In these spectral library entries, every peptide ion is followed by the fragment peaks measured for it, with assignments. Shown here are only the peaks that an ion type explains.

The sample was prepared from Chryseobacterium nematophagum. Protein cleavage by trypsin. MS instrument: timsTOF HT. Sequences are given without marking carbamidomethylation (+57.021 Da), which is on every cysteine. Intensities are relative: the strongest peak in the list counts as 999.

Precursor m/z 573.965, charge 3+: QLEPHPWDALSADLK
```text
    260.198 : 152 [y2]
    346.152 : 103 [internal-EPH-H2O]
    353.181 : 242 [b3-H2O]
    364.159 : 129 [internal-EPH]
    387.188 : 140 [internal-DALS]
    399.168 : 283 [internal-PWD]
    446.261 : 208 [y4]
    470.205 : 146 [internal-PWDA]
    493.231 : 188 [b8-H2O^2]
    515.279 : 67 [y5-H2O]
    533.293 : 999 [y5]
    536.229 : 62 [internal-HPWD]
    558.289 : 176 [y10^2]
    583.285 : 86 [internal-PWDAL]
    587.290 : 826 [b5-H2O]
    588.274 : 194 [b5-NH3]
    617.815 : 118 [y11-H2O^2]
    633.279 : 258 [internal-PHPWD]
    646.378 : 355 [y6]
    675.348 : 65 [y12^2]
    675.845 : 101 [y12^2 13C]
    704.313 : 144 [internal-PHPWDA]
    717.410 : 184 [y7]
    814.429 : 69 [y8-H2O]
    832.443 : 558 [y8]
    871.413 : 112 [b7-NH3]
    986.440 : 655 [b8-NH3]
    1018.521 : 292 [y9]
    1056.489 : 265 [b9-H2O]
    1057.478 : 584 [b9-NH3]
    1115.576 : 697 [y10]
    1169.569 : 152 [b10-H2O]
    1252.635 : 234 [y11]
    1256.611 : 112 [b11-H2O]
    1349.686 : 161 [y12]
    1442.671 : 265 [b13-H2O]
    1460.722 : 258 [y13-H2O]
    1478.740 : 79 [y13]
```
Chance of being right: 0.99

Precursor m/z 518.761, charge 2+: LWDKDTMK
```text
    462.217 : 114 [y7^2]
    494.228 : 173 [y4]
    545.238 : 91 [internal-WDKD]
    622.322 : 252 [y5]
    658.314 : 84 [b5]
    719.334 : 63 [y6-H2O]
    720.323 : 46 [y6-NH3]
    737.347 : 999 [y6]
    906.410 : 107 [y7-NH3]
    923.430 : 558 [y7]
```
Chance of being right: 0.99

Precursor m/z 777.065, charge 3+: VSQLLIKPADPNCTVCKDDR
```text
    290.146 : 12 [y2]
    315.167 : 11 [b3]
    428.253 : 19 [b4]
    541.334 : 24 [b5]
    654.419 : 24 [b6]
    693.299 : 20 [y5]
    771.394 : 11 [p-NH3^3]
    792.364 : 10 [y6]
    838.379 : 25 [y14^2]
    1053.448 : 11 [y8]
    1065.625 : 22 [b10]
    1247.512 : 12 [y10-NH3]
    1264.545 : 142 [y10]
    1547.659 : 88 [y13]
    1675.762 : 53 [y14]
    1788.841 : 66 [y15]
    1901.927 : 38 [y16]
    2015.013 : 39 [y17]
    2040.030 : 25 [b18]
    2143.071 : 48 [y18]
    2155.065 : 13 [b19]
    2230.102 : 57 [y19]
    2329.171 : 999 [p]
```
Chance of being right: 0.99

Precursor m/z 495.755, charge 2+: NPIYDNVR
```text
    274.188 : 39 [y2]
    308.159 : 28 [b3-NH3]
    325.184 : 34 [b3]
    371.200 : 19 [y3-NH3]
    374.211 : 11 [internal-PIY]
    388.227 : 136 [y3]
    393.138 : 21 [internal-YDN]
    430.216 : 16 [y7-NH3^2]
    486.229 : 33 [y4-NH3]
    503.259 : 326 [y4]
    648.308 : 20 [y5-H2O]
    649.292 : 32 [y5-NH3]
    666.322 : 999 [y5]
    761.396 : 18 [y6-H2O]
    762.379 : 42 [y6-NH3]
    779.402 : 343 [y6]
    876.459 : 73 [y7]
```
Chance of being right: 0.99

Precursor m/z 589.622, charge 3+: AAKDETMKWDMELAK
```text
    331.233 : 28 [y3]
    346.125 : 26 [internal-DET]
    373.172 : 23 [internal-KDE]
    376.119 : 28 [internal-DME]
    386.205 : 31 [b4]
    438.198 : 28 [y7-NH3^2]
    460.280 : 32 [y4]
    474.224 : 19 [internal-KDET]
    515.246 : 32 [b5]
    542.264 : 96 [y13^3]
    561.250 : 23 [internal-MKWD]
    562.197 : 20 [internal-WDME]
    583.949 : 28 [p-NH3^3]
    591.320 : 82 [y5]
    598.286 : 57 [b6-H2O]
    616.295 : 71 [b6]
    706.348 : 193 [y6]
    729.327 : 51 [b7-H2O]
    747.334 : 75 [b7]
    875.395 : 22 [y7-NH3]
    875.431 : 51 [b8]
    892.423 : 292 [y7]
    1020.520 : 134 [y8]
    1151.554 : 21 [y9]
    1307.580 : 29 [b11]
    1363.626 : 25 [y11-H2O]
    1381.644 : 68 [y11]
    1408.626 : 25 [a12]
    1436.619 : 85 [b12]
    1478.672 : 29 [y12-H2O]
    1496.682 : 299 [y12]
    1521.709 : 17 [a13]
    1549.712 : 51 [b13]
    1607.746 : 55 [y13-NH3]
    1624.775 : 379 [y13]
    1695.817 : 258 [y14]
    1766.851 : 999 [p]
```
Chance of being right: 0.99